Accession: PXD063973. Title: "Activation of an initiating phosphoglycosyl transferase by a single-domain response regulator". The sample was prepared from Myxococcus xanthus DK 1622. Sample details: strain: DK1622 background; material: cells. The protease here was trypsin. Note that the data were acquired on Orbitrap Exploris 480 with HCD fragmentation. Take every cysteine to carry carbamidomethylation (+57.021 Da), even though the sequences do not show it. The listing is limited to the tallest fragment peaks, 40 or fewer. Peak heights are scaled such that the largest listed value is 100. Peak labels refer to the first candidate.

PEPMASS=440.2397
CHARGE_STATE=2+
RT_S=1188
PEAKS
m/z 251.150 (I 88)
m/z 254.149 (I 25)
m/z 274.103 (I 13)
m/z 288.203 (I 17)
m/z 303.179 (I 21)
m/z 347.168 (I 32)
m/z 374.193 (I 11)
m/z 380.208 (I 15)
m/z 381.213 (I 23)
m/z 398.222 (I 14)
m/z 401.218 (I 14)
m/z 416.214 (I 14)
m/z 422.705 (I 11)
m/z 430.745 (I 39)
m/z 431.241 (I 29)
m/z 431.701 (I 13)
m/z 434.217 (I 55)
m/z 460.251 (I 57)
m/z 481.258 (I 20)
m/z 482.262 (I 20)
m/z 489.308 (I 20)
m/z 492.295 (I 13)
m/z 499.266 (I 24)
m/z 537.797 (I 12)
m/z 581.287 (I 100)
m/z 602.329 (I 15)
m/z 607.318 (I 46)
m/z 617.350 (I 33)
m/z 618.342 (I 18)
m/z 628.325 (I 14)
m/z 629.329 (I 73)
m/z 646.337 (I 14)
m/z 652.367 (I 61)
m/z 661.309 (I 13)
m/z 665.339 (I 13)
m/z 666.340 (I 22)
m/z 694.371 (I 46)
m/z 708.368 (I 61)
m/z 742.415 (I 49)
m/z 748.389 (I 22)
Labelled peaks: 381.213 [y3 +FSK]; 482.262 [y4 +T]; 629.329 [y5 +F]; 742.415 [y6 +L]; 251.150 [b2 +HL]; 398.222 [b3 +F]; 499.266 [b4 +T]; 646.337 [b5 +F]; 380.208 [b3-H2O]; 481.258 [b4-H2O]; 628.325 [b5-H2O]; 618.342 [a5]
First choice: HLFTFSK
Est. probability: 99%
Mods: none
Chemical formula: C43H62N10O10
Theoretical neutral mass: 878.4650 Da
Error: -0.2 ppm
Bond coverage: 5 of 6
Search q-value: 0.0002
Protein match: Large ribosomal subunit protein bL35 (rpmI, Q1D6E2)
Protein positions: 31-37
Precursor neutral mass: 878.465 Da
Order not shown by the fragments: S6-K7